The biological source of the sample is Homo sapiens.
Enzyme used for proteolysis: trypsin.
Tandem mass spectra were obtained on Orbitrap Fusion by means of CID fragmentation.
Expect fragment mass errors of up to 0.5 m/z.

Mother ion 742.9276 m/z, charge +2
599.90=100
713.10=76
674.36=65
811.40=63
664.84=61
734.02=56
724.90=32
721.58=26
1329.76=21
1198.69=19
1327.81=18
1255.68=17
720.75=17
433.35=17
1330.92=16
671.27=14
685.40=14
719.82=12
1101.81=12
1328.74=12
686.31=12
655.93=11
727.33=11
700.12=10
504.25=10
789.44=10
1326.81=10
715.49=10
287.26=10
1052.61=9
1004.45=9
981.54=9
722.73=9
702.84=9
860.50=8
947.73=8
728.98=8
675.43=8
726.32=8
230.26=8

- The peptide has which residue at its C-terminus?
  Lysine [K].

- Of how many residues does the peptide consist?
  Length: 11 residues.

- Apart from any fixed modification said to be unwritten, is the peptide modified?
  Yes. On the peptide: a TMT 6/10/11-plex tag on the N-terminus, acetylation on K8 and a TMT 6/10/11-plex tag on K11.

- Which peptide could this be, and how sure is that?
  {"[+229.1629]-GPPGSADK[+42.0106]AGK[+229.1629]": "99%"}

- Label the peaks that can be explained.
  287.26 -> b1, 433.35 -> y2, 504.25 -> y3, 599.90 -> y10++, 674.36 -> y4, 675.43 -> y4 M+1, 734.02 -> precursor-H2O++, 789.44 -> y5, 811.40 -> b7, 860.50 -> y6, 947.73 -> y7, 981.54 -> b8, 1004.45 -> y8, 1052.61 -> b9, 1101.81 -> y9, 1198.69 -> y10